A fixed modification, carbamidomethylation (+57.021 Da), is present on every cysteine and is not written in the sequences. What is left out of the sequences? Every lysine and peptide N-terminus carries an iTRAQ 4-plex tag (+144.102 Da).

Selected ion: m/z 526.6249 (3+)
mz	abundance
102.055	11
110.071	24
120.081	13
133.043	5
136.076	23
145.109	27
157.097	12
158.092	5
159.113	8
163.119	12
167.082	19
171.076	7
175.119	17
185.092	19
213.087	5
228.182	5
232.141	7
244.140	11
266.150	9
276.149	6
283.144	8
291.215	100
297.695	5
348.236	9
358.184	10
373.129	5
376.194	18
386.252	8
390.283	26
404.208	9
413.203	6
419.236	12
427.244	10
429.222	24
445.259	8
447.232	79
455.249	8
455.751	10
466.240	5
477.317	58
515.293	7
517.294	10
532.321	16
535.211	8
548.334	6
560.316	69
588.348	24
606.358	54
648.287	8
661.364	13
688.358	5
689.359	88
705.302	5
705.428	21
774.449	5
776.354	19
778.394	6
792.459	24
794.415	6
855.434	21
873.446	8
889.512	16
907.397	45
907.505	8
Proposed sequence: SGSALEPSVESVK [99%]
Formula: C62[13C]6H116N16[15N]2O24 | Theoretical neutral mass: 1576.8552 Da | Precursor error: -1.5 ppm | Intensity explained: 69% | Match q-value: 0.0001 | Organism: Mus musculus
Peaks accounted for:
ion	m/z
y1	291.215
b6	689.359
b4	447.232
b5	560.316
y3	477.317
y4	606.358
cleaved tag	145.109
y2	390.283
y4-H2O	588.348
y6	792.459
b4-H2O	429.222
y5	705.428
b8-H2O	855.434
int(PS-H2O)	167.082
int(PS)	185.092
b3	376.194
a5	532.321
y7	889.512
a6	661.364
int(PS-CO)	157.097
a4	419.236
E immonium	102.055
b3-H2O	358.184
y7^2+	445.259
b8	873.446
b1	232.141
int(EPSV)	413.203
y6-H2O	774.449

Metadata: This one is from Mus musculus. Sample conditions: material: sperm; itraq mix: Cmtm4 knockout and wild type. The proteins were cleaved with trypsin. The mass spectrometer was Q Exactive.